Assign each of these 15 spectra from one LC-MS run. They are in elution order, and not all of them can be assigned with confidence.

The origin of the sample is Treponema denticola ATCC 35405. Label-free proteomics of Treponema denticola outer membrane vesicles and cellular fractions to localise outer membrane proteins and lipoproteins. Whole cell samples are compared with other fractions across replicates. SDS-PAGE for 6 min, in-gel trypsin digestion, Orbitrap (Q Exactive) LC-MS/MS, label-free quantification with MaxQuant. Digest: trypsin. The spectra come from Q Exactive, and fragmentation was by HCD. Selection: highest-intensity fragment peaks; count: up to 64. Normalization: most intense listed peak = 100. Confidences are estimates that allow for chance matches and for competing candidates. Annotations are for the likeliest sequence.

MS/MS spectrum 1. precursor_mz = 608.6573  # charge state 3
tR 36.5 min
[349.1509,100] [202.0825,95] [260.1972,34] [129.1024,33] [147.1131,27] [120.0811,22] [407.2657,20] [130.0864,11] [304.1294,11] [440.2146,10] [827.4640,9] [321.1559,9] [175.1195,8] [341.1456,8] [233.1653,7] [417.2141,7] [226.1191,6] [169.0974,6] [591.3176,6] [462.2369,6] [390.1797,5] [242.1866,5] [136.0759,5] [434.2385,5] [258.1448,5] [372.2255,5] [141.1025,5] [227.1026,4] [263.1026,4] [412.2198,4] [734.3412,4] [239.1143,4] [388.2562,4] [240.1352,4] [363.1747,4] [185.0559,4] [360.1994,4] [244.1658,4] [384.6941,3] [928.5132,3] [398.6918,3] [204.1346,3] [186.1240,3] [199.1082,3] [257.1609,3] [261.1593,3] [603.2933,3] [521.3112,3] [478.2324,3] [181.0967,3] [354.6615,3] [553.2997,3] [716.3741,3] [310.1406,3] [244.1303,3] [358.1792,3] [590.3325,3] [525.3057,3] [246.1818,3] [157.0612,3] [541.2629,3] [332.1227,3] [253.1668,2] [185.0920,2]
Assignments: 147.1131 y1, 388.2562 y3, 244.1658 y4++, 827.4640 y7, 928.5132 y8, 239.1143 b2, 363.1747 b6++, 398.6918 b7++, 129.1024 y1-H2O, 130.0864 y1-NH3, 257.1609 y2-H2O, 258.1448 y2-NH3, 354.6615 b6-NH3++, 390.1797 b7-NH3++
Top hit: HTM(ox)KNPAVTPENVLQK isolated at M+1
Confidence: fairly high

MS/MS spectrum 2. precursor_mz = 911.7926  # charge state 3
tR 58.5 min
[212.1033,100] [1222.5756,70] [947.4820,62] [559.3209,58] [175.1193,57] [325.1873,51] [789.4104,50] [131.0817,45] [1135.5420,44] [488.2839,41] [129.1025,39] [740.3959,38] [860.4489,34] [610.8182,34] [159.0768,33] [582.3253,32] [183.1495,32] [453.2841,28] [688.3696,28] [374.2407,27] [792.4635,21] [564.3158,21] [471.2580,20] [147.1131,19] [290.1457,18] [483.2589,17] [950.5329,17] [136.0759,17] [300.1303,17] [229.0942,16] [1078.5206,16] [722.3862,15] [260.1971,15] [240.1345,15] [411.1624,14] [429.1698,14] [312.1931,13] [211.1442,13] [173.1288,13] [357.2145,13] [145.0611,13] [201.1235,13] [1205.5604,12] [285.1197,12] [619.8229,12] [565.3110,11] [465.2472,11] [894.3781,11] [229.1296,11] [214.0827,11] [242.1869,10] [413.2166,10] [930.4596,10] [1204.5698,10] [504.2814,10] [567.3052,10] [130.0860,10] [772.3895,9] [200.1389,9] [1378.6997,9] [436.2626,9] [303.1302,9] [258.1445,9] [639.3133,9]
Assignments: 147.1131 y1, 260.1971 y2, 374.2407 y3, 488.2839 y4, 559.3209 y5, 688.3696 y6, 789.4104 y7, 860.4489 y8, 947.4820 y9, 1078.5206 y10, 1135.5420 y11, 1222.5756 y12, 159.0768 b2, 483.2589 b5, 740.3959 b7, 950.5329 b9, 129.1025 y1-H2O, 130.0860 y1-NH3, 242.1869 y2-H2O, 357.2145 y3-NH3, 471.2580 y4-NH3, 772.3895 y7-NH3, 930.4596 y9-NH3, 1204.5698 y12-H2O, 1205.5604 y12-NH3, 465.2472 b5-H2O, 722.3862 b7-H2O, 1378.6997 b15-H2O, 131.0817 a2, 145.0611 int GS, 173.1288 int SI-CO, 183.1495 int PI-CO, 201.1235 int SI, 211.1442 int PI, 212.1033 int PN, 229.0942 int NN, 240.1345 int KE-H2O, 258.1445 int KE, 300.1303 int ANN, 303.1302 int TGGS, 312.1931 int PIT, 325.1873 int PNL, 413.2166 int ANNL, 453.2841 int PNLK, 582.3253 int PNLKE
Top hit: SAPNLKEPITGGSGSISGMSATEANNLK isolated at M+2
Confidence: high

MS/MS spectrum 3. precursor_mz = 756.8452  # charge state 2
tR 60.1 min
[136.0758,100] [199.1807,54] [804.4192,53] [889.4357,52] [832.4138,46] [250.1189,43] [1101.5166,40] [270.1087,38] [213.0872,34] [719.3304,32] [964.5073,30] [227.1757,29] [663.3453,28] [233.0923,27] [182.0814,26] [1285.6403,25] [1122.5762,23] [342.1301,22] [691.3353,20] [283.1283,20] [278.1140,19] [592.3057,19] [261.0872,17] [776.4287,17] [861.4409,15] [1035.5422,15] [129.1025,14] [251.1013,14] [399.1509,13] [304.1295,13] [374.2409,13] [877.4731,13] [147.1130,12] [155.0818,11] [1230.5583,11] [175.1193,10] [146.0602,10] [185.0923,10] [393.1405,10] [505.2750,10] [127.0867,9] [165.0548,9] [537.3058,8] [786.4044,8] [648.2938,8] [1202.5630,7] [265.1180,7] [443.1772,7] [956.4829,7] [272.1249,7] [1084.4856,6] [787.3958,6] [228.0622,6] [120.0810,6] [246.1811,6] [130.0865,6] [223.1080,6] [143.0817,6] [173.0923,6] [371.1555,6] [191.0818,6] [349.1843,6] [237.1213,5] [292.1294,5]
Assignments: 147.1130 y1, 246.1811 y2, 374.2409 y4, 537.3058 y5, 956.4829 y9, 278.1140 b2, 393.1405 b3, 129.1025 y1-H2O, 130.0865 y1-NH3, 261.0872 b2-NH3, 250.1189 a2, 292.1294 int YGA, 120.0810 imm. F, 136.0758 imm. Y
Top hit: NYDYSANFYGAVK isolated at M+1
Confidence: fairly high

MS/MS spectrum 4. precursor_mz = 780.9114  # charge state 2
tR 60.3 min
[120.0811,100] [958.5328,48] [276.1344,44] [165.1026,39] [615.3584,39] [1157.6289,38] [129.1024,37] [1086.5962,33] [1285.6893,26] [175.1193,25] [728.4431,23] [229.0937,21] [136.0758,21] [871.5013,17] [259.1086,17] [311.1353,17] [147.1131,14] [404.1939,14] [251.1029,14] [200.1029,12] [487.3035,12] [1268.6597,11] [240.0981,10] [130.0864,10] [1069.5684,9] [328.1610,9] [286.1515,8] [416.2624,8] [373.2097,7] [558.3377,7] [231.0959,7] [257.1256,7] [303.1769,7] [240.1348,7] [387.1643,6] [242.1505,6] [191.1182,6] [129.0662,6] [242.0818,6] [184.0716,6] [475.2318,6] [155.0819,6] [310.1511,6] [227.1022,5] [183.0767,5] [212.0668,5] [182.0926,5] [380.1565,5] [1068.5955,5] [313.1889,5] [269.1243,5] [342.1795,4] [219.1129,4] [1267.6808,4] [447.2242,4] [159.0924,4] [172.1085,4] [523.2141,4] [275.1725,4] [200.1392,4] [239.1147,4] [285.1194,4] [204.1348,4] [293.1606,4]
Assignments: 175.1193 y1, 303.1769 y2, 416.2624 y3, 487.3035 y4, 558.3377 y5, 615.3584 y6, 728.4431 y7, 871.5013 y8, 958.5328 y9, 1086.5962 y10, 1157.6289 y11, 1285.6893 y12, 276.1344 b2, 404.1939 b3, 475.2318 b4, 286.1515 y2-NH3, 1069.5684 y10-NH3, 1267.6808 y12-H2O, 1268.6597 y12-NH3, 259.1086 b2-NH3, 387.1643 b3-NH3, 129.0662 int GA, 172.1085 int QA-CO, 200.1029 int QA, 231.0959 int SE(me), 242.1505 int LQ, 257.1256 int QQ, 313.1889 int ALQ, 328.1610 int QQA, 120.0811 imm. F
Top hit: FQQAQSE(me)LGAALQR
Confidence: fairly high

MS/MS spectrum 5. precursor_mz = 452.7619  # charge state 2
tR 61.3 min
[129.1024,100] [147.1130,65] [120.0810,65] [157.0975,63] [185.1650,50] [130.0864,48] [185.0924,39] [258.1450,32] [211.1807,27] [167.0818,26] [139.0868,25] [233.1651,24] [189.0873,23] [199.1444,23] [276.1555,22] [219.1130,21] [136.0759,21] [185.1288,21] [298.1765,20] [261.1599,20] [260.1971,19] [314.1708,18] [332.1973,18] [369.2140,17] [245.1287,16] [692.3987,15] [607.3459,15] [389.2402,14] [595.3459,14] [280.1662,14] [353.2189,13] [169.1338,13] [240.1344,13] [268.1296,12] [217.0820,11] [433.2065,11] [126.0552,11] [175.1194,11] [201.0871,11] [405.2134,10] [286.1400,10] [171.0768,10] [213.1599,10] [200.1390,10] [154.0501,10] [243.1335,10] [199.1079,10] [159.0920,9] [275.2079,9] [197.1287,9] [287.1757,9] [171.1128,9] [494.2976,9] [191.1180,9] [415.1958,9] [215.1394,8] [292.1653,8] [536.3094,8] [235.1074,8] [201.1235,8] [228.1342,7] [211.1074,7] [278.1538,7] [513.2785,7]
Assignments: 147.1130 y1, 276.1555 y2, 389.2402 y3, 536.3094 y4, 607.3459 y5, 185.0924 b2, 298.1765 b3, 369.2140 b4, 129.1024 y1-H2O, 130.0864 y1-NH3, 258.1450 y2-H2O, 167.0818 b2-H2O, 280.1662 b3-H2O, 157.0975 a2, 332.1973 int IAF, 120.0810 imm. F
Top hit: (+26)-ASIAFIEK
Confidence: fairly high

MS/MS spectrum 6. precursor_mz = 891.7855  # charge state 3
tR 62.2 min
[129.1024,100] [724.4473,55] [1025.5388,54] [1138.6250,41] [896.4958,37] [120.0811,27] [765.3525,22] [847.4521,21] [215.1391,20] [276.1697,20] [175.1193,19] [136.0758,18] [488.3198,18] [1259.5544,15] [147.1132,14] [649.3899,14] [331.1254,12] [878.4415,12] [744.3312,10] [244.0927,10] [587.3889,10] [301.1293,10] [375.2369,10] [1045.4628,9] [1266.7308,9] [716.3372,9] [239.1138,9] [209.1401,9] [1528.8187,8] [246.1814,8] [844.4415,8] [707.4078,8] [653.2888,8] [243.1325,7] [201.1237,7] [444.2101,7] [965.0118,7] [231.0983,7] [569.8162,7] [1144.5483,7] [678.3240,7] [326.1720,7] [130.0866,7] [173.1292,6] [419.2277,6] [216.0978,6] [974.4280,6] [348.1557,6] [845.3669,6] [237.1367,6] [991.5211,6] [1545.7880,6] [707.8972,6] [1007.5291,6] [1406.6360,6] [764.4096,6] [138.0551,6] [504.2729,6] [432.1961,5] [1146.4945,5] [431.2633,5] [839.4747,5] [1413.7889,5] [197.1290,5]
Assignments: 175.1193 y1, 276.1697 y2, 375.2369 y3, 488.3198 y4, 587.3889 y5, 724.4473 y6, 839.4747 y7, 896.4958 y8, 1025.5388 y9, 1138.6250 y10, 569.8162 y10++, 1266.7308 y11, 1413.7889 y12, 1528.8187 y13, 965.0118 y17++, 201.1237 b2, 444.2101 b4, 744.3312 b6, 974.4280 b8, 1045.4628 b9, 1259.5544 b11, 1406.6360 b12, 1007.5291 y9-H2O, 504.2729 y9-H2O++, 173.1292 a2, 716.3372 a6, 209.1401 int HV-CO, 215.1391 int IE-CO, 216.0978 int SQ, 231.0983 int TE, 237.1367 int HV, 239.1138 int HT, 243.1325 int IE, 244.0927 int QD, 301.1293 int YH, 331.1254 int SQD, 120.0811 imm. F, 136.0758 imm. Y
Top hit: LSQDYHTEAVDFKIEGDHVLVTR isolated at M+1
Confidence: high

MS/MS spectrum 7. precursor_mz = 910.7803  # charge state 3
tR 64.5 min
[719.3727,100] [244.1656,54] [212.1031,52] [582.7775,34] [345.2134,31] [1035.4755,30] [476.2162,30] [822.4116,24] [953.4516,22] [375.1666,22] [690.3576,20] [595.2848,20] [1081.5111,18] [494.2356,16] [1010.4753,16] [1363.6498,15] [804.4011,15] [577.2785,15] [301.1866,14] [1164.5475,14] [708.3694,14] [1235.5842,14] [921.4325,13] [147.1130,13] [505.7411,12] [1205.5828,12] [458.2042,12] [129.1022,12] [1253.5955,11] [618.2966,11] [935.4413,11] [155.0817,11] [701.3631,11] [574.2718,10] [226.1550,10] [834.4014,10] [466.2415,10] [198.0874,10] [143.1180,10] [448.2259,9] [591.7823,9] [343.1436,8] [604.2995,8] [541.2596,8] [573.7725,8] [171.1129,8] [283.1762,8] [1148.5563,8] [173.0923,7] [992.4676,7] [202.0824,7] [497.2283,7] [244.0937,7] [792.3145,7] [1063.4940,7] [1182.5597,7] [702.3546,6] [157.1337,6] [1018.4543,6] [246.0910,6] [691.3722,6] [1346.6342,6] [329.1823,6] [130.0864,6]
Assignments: 147.1130 y1, 244.1656 y2, 345.2134 y3, 719.3727 y6, 834.4014 y7, 921.4325 y8, 1035.4755 y9, 1148.5563 y10, 1205.5828 y11, 1363.6498 y13, 244.0937 b2, 494.2356 b4, 595.2848 b5, 708.3694 b6, 822.4116 b7, 953.4516 b8, 1010.4753 b9, 505.7411 b9++, 1081.5111 b10, 541.2596 b10++, 1182.5597 b11, 591.7823 b11++, 1253.5955 b12, 129.1022 y1-H2O, 130.0864 y1-NH3, 226.1550 y2-H2O, 701.3631 y6-H2O, 1018.4543 y9-NH3, 1346.6342 y13-NH3, 577.2785 b5-H2O, 690.3576 b6-H2O, 804.4011 b7-H2O, 935.4413 b8-H2O, 992.4676 b9-H2O, 497.2283 b9-NH3++, 1063.4940 b10-H2O, 1164.5475 b11-H2O, 582.7775 b11-H2O++, 1235.5842 b12-H2O, 618.2966 b12-H2O++, 329.1823 a3, 466.2415 a4, 143.1180 int IG-CO, 155.0817 int AT-H2O, 171.1129 int IG, 173.0923 int AT, 202.0824 int NS, 212.1031 int PN, 246.0910 int NM, 375.1666 int PNY, 476.2162 int PNYT
Top hit: ENLHTINMGATAIGTGINSDPNYTPK isolated at M+1
Confidence: high

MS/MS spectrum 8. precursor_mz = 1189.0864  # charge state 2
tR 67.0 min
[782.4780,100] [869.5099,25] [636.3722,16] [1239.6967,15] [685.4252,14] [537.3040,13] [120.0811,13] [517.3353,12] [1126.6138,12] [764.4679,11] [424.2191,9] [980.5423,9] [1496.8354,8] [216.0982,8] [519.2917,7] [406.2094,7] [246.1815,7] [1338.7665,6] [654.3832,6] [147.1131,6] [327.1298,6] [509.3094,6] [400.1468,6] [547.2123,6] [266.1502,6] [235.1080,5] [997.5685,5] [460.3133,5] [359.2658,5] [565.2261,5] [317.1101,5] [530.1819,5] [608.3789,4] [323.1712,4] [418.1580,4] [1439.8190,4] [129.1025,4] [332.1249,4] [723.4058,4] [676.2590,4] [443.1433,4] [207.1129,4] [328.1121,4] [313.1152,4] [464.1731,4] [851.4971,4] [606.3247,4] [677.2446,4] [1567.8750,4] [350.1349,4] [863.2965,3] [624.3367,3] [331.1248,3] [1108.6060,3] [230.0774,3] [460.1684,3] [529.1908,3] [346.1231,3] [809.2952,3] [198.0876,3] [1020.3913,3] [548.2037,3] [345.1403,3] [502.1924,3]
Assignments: 147.1131 y1, 246.1815 y2, 359.2658 y3, 460.3133 y4, 517.3353 y5, 685.4252 y7, 782.4780 y8, 869.5099 y9, 997.5685 y10, 1126.6138 y11, 1239.6967 y12, 1338.7665 y13, 1439.8190 y14, 1496.8354 y15, 1567.8750 y16, 235.1080 b2, 350.1349 b3, 464.1731 b4, 565.2261 b5, 809.2952 b7, 129.1025 y1-H2O, 764.4679 y8-H2O, 851.4971 y9-H2O, 980.5423 y10-NH3, 1108.6060 y11-H2O, 332.1249 b3-H2O, 547.2123 b5-H2O, 548.2037 b5-NH3, 676.2590 b6-H2O, 677.2446 b6-NH3, 1020.3913 b10-H2O, 207.1129 a2, 198.0876 int NT-H2O, 216.0982 int NT, 230.0774 int DN, 266.1502 int PPA, 313.1152 int DNT-H2O, 317.1101 int SDN, 323.1712 int PPAG, 327.1298 int NTE-H2O, 328.1121 int TED-H2O, 331.1248 int DNT, 345.1403 int NTE, 346.1231 int TED, 418.1580 int SDNT, 424.2191 int PPAGT, 460.1684 int DNTE, 537.3040 int PPAGTI, 120.0811 imm. F
Top hit: FSDNTEDAGTVLEQSPPAGTIVK isolated at M+1
Confidence: high

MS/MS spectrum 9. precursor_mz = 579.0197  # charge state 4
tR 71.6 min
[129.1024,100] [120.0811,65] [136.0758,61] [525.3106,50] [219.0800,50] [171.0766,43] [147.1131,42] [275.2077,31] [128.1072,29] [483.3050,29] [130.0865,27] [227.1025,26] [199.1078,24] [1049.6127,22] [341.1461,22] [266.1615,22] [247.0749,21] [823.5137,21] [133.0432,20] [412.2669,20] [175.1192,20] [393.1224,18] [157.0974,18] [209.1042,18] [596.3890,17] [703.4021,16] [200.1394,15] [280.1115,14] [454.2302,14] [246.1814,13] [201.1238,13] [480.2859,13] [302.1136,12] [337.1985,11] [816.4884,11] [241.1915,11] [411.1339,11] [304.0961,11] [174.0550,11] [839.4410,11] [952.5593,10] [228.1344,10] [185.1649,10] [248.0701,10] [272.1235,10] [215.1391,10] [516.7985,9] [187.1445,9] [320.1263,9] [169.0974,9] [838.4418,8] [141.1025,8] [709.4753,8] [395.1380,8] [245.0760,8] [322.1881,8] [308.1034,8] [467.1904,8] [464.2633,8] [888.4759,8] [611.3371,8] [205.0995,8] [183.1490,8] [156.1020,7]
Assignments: 147.1131 y1, 275.2077 y2, 412.2669 y3, 483.3050 y4, 596.3890 y5, 709.4753 y6, 823.5137 y7, 952.5593 y8, 1049.6127 y9, 525.3106 y9++, 611.3371 y11++, 411.1339 b3, 129.1024 y1-H2O, 130.0865 y1-NH3, 516.7985 y9-NH3++, 393.1224 b3-H2O, 272.1235 int GVD, 304.0961 int DMG, 322.1881 int IAH, 337.1985 int AHK, 341.1461 int PEN, 395.1380 int SC(cam)F, 454.2302 int PENL, 120.0811 imm. F, 133.0432 imm. C(cam), 136.0758 imm. Y
Top hit: YSC(cam)FMGVDMGDPENLIAHKK isolated at M+1
Confidence: high

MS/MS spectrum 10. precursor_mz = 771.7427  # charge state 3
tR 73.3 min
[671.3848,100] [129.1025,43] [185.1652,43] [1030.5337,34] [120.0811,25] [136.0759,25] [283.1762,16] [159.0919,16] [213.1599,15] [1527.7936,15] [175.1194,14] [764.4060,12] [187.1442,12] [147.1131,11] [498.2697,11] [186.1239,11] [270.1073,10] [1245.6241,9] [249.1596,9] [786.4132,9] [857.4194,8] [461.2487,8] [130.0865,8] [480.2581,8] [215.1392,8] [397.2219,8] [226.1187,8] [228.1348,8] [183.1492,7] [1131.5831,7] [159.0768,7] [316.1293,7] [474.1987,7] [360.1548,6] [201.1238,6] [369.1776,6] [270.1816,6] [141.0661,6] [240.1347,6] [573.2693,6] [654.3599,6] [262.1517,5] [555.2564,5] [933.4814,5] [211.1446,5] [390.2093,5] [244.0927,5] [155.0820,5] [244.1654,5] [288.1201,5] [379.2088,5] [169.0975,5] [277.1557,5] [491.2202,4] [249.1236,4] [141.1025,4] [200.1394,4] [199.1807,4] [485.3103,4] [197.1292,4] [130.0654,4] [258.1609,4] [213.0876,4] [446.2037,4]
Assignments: 175.1194 y1, 390.2093 y3, 461.2487 y4, 671.3848 y6, 786.4132 y7, 933.4814 y8, 1030.5337 y9, 1131.5831 y10, 1245.6241 y11, 1527.7936 y14, 764.4060 y14++, 213.1599 b2, 270.1816 b3, 654.3599 y6-NH3, 185.1652 a2, 141.0661 int GT-H2O, 155.0820 int PG, 159.0768 int GT, 183.1492 int PI-CO, 186.1239 int GK, 197.1292 int VP, 211.1446 int PI, 213.0876 int DP, 270.1073 int GTE-H2O, 283.1762 int PGK, 288.1201 int GTE, 316.1293 int EW, 360.1548 int PFD, 397.2219 int PGKN, 474.1987 int GTEW, 498.2697 int PGKNT, 120.0811 imm. F, 159.0919 imm. W
Top hit: IVGTEWVPGKNTPFDPIASQR isolated at M+1
Confidence: high

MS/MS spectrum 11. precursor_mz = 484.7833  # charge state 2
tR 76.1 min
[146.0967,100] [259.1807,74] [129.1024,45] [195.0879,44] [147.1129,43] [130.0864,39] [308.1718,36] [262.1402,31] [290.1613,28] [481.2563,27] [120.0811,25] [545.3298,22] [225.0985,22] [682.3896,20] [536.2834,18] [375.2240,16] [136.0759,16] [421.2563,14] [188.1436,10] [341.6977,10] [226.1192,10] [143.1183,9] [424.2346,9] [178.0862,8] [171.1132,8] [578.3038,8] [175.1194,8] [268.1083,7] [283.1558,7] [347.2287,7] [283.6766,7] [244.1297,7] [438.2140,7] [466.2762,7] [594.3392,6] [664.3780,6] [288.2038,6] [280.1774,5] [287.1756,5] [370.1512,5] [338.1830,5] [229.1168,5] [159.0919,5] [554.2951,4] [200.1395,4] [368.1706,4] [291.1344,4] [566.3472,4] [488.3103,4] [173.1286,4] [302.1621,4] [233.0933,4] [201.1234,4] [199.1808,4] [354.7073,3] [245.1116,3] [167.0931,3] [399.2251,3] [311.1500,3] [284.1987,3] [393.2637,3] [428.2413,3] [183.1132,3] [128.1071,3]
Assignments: 147.1129 y1, 262.1402 y2, 375.2240 y3, 488.3103 y4, 545.3298 y5, 682.3896 y6, 341.6977 y6++, 287.1756 b2, 424.2346 b3, 481.2563 b4, 594.3392 b5, 129.1024 y1-H2O, 130.0864 y1-NH3, 244.1297 y2-H2O, 245.1116 y2-NH3, 664.3780 y6-H2O, 259.1807 a2, 566.3472 a5, 284.1987 int GIL, 308.1718 int HGI, 399.2251 int GILD, 421.2563 int HGIL, 120.0811 imm. F
Top hit: (+26)-LFHGILDK
Confidence: fairly high

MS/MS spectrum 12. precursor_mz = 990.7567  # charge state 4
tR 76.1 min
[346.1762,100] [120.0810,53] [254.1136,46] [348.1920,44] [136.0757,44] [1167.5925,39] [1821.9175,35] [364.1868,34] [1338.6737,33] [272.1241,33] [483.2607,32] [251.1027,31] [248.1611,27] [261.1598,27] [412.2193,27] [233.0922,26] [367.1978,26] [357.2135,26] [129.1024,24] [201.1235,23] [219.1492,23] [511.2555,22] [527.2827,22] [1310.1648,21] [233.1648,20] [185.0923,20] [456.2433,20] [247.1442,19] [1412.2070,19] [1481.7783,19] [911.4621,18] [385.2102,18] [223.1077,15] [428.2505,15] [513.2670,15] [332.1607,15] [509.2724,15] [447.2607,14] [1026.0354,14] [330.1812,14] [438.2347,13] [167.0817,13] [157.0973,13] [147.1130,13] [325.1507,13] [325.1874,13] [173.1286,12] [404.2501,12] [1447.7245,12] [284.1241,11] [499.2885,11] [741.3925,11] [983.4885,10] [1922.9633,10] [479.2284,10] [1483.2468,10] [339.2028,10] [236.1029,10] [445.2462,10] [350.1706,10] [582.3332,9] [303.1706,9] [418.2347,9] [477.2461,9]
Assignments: 147.1130 y1, 248.1611 y2, 404.2501 y4, 983.4885 y9, 1481.7783 y13, 741.3925 y13++, 1821.9175 y16, 911.4621 y16++, 1922.9633 y17, 1026.0354 y18++, 1167.5925 y21++, 1310.1648 y24++, 1338.6737 y25++, 1412.2070 y26++, 1447.7245 y27++, 1483.2468 y28++, 251.1027 b2, 364.1868 b3, 511.2555 b4, 129.1024 y1-H2O, 233.0922 b2-H2O, 346.1762 b3-H2O, 223.1077 a2, 483.2607 a4, 157.0973 int GV, 167.0817 int PS-H2O, 173.1286 int SL-CO, 185.0923 int PS, 201.1235 int SL, 219.1492 int FV-CO, 233.1648 int LF-CO, 247.1442 int FV, 254.1136 int PSS-H2O, 261.1598 int LF, 272.1241 int PSS, 284.1241 int PAD, 330.1812 int SLF-H2O, 348.1920 int SLF, 385.2102 int PSSI, 412.2193 int PADK, 447.2607 int SLFV, 456.2433 int PSSIA, 513.2670 int PADKT, 527.2827 int PSSIAA, 120.0810 imm. F, 136.0757 imm. Y
Top hit: YSLFVPSSIAAFGPSTPADKTPQDTIQRPTSMYGVTK isolated at M+1
Confidence: fairly high

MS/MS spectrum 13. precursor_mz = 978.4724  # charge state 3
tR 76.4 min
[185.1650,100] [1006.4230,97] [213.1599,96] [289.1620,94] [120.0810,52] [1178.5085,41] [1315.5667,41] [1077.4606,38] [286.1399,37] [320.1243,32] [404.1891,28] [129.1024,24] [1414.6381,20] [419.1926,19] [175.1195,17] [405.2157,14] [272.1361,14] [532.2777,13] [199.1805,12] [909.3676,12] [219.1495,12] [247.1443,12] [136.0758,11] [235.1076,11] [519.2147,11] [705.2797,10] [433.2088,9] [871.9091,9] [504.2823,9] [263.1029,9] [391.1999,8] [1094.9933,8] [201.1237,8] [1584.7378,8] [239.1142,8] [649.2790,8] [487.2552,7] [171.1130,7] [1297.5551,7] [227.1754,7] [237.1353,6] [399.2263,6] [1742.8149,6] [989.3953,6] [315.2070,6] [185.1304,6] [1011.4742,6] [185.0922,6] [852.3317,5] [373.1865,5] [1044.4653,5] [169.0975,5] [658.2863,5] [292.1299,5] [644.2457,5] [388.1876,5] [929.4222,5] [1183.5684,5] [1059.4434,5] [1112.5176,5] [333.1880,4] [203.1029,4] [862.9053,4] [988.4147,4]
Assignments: 175.1195 y1, 289.1620 y2, 404.1891 y3, 519.2147 y4, 705.2797 y6, 909.3676 y8, 1006.4230 y9, 1077.4606 y10, 1178.5085 y11, 1315.5667 y12, 658.2863 y12++, 1414.6381 y13, 1584.7378 y15, 1742.8149 y17, 871.9091 y17++, 929.4222 y18++, 1044.4653 y20++, 1094.9933 y21++, 213.1599 b2, 272.1361 y2-NH3, 988.4147 y9-H2O, 989.3953 y9-NH3, 1059.4434 y10-H2O, 1297.5551 y12-H2O, 649.2790 y12-H2O++, 862.9053 y17-H2O++, 185.1650 a2, 169.0975 int AP, 171.1130 int IG, 185.0922 int TT-H2O, 199.1805 int LI-CO, 201.1237 int VT, 203.1029 int TT, 219.1495 int FV-CO, 227.1754 int LI, 235.1076 int DF-CO, 237.1353 int VH, 239.1142 int HT, 247.1443 int FV, 263.1029 int DF, 286.1399 int IGD, 320.1243 int GDF, 373.1865 int APGF, 399.2263 int LIGD, 419.1926 int GDFV, 433.2088 int IGDF, 120.0810 imm. F
Top hit: VLIGDFVTTEDGTGIVHTAPGFGEDDNR isolated at M+1
Confidence: high

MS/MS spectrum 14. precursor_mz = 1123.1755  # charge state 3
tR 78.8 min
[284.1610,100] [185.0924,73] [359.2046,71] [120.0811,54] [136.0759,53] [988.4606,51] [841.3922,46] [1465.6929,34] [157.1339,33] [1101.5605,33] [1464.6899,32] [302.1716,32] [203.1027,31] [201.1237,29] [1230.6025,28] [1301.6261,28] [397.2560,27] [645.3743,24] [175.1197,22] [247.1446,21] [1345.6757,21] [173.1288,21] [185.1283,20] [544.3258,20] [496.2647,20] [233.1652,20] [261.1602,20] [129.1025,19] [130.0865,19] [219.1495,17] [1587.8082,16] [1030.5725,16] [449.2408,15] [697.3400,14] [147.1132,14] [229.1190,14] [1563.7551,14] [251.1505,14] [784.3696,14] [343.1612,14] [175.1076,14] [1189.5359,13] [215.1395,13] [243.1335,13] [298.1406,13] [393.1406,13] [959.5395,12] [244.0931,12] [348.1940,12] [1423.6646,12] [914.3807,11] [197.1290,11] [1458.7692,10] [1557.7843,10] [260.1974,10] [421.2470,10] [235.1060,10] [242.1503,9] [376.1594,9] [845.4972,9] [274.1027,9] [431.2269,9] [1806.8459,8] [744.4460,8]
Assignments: 175.1197 y1, 359.2046 y3, 496.2647 y4, 697.3400 y6, 784.3696 y7, 841.3922 y8, 988.4606 y9, 1301.6261 y12, 1464.6899 y13, 1563.7551 y14, 1806.8459 y16, 203.1027 b2, 302.1716 b3, 449.2408 b4, 185.0924 b2-H2O, 284.1610 b3-H2O, 431.2269 b4-H2O, 175.1076 a2, 421.2470 a4, 173.1288 int TV-CO, 201.1237 int TV, 215.1395 int EI-CO, 219.1495 int VF-CO, 229.1190 int EV, 233.1652 int FL-CO, 235.1060 int YA, 243.1335 int EI, 244.0931 int NE, 247.1446 int VF, 261.1602 int FL, 343.1612 int NEV, 348.1940 int TVF, 120.0811 imm. F, 136.0759 imm. Y, 1465.6929 y13 iso1
Top hit: TTVFLSDM(ox)NN(deam)FAAMNEVYAEIFGSSNHPSR isolated at M+1
Confidence: low
Other contenders: TTVFLSDM(ox)N(deam)NFAAMNEVYAEIFGSSNHPSR isolated at M+1 (low)

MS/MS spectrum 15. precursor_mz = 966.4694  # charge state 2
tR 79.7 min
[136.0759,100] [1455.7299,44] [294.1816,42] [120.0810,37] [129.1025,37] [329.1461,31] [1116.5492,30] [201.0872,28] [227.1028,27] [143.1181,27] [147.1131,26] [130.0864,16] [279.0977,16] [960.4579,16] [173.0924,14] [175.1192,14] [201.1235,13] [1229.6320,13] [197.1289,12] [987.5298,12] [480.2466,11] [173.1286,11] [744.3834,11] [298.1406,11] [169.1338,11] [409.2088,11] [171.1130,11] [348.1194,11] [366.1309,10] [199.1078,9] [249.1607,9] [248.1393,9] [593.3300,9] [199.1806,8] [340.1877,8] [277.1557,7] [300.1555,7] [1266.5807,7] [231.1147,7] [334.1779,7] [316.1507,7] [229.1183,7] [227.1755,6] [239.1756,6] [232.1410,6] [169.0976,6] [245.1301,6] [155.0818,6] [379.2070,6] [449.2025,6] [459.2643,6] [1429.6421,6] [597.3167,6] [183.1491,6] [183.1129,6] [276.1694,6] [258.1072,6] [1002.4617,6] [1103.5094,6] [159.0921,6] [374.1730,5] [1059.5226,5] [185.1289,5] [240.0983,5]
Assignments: 175.1192 y1, 232.1410 y2, 379.2070 y3, 597.3167 y5, 744.3834 y6, 960.4579 y8, 1059.5226 y9, 1116.5492 y10, 1229.6320 y11, 1455.7299 y13, 201.0872 b2, 329.1461 b3, 173.0924 a2, 298.1406 int VSE-H2O, 300.1555 int EIG, 316.1507 int VSE, 340.1877 int PEI, 374.1730 int FPE, 120.0810 imm. F
Top hit: AEQFPEIGVSEFAFFGR isolated at M+1
Confidence: high